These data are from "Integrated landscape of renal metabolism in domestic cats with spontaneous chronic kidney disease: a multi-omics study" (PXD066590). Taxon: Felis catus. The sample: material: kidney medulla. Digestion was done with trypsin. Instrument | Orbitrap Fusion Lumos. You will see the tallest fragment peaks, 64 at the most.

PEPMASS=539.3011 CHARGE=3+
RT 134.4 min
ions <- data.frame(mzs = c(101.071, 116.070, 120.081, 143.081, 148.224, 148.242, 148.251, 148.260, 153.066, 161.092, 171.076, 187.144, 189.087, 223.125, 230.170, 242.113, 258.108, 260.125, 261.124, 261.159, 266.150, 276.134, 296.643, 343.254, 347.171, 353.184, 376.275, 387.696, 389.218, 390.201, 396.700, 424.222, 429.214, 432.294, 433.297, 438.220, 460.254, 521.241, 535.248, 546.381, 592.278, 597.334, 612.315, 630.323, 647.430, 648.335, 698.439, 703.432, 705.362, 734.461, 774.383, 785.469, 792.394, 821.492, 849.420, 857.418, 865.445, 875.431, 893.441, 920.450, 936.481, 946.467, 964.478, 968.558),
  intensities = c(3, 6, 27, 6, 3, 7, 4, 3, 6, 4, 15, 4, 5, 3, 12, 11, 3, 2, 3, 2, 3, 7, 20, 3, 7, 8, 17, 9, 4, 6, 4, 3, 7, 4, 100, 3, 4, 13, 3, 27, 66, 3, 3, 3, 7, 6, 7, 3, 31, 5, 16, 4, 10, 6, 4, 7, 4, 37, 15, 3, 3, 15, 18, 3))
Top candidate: STAFQLFSSTLGK(+229.16)
Confidence: 99%
PTMs: a TMT 6/10/11-plex tag on K13 | Formula: C71[13C]4H119N16[15N]O22 | Matched intensity: 41% | Bond coverage: 10 of 12 | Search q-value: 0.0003 | Protein match: Serotransferrin (TF, A0ABI7XZV6) | Species: Felis catus | Measured neutral mass: 1614.881 Da | Residues whose order the peaks leave open: S1-T2, F4-Q5
Matched peaks: 376.275 (y1), 433.297 (y2), 546.381 (y3), 647.430 (y4), 734.461 (y5), 821.492 (y6), 968.558 (y7), 189.087 (b2), 260.125 (b3), 535.248 (b5), 648.335 (b6), 171.076 (b2-H2O), 242.113 (b3-H2O), 630.323 (b6-H2O), 161.092 (a2), 347.171 (int(AFQ)), 389.218 (int(FQL)), 460.254 (int(AFQL)), 101.071 (imm(Q)), 120.081 (imm(F)), 230.170 (intact tag)